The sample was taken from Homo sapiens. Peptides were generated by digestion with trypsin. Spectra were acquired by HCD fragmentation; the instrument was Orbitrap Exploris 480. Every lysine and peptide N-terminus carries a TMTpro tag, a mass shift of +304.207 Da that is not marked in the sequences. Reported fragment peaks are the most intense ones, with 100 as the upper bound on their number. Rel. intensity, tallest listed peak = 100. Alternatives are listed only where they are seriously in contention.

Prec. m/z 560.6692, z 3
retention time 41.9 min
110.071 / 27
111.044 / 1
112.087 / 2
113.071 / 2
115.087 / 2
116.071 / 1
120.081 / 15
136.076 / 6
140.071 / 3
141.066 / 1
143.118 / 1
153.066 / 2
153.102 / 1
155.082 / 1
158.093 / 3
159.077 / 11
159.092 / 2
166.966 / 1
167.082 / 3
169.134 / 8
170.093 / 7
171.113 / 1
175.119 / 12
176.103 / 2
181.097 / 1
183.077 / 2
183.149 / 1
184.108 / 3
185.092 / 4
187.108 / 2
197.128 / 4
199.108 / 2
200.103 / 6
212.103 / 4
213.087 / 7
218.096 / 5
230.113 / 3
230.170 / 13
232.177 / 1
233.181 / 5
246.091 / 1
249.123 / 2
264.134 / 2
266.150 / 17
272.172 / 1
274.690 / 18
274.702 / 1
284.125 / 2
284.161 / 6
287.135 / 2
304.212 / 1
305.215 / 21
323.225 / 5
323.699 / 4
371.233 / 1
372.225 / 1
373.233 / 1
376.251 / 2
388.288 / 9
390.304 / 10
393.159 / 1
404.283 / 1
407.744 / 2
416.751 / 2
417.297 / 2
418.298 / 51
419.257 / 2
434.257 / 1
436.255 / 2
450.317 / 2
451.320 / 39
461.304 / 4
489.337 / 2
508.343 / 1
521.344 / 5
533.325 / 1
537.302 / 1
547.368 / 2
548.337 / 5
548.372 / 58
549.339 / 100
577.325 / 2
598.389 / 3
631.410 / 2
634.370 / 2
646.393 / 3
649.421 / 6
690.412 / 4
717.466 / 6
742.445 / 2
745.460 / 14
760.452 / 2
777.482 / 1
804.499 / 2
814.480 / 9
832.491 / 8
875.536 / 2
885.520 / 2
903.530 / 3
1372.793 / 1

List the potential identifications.
1. LMPVSAQTPK - 99%

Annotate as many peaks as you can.
int(SA-H2O) at 141.066, int(SA) at 159.077, int(PV-CO) at 169.134, int(TP-CO) at 171.113, int(TP-H2O) at 181.097, int(VS) at 187.108, int(PV) at 197.128, int(TP) at 199.108, int(AQ) at 200.103, int(QT-H2O) at 212.103, int(QT) at 230.113, int(PVS-H2O) at 266.150, y_2²⁺ at 274.690, int(PVS) at 284.161, int(SAQ) at 287.135, intact tag at 305.215, a_1 at 390.304, b_1 at 418.298, y_1 at 451.320, a_2 at 521.344, y_2 at 548.372, b_2 at 549.339, y_3-H2O at 631.410, b_3 at 646.393, y_3 at 649.421, a_4 at 717.466, b_4 at 745.460, y_4-NH3 at 760.452, y_4 at 777.482, a_5 at 804.499, b_5-H2O at 814.480, b_5 at 832.491, a_6 at 875.536, b_6-H2O at 885.520, b_6 at 903.530

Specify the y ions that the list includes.
y1, y2, y3 and y4.

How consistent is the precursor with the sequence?
-4.7 ppm, based on a calculated m/z of 560.6718.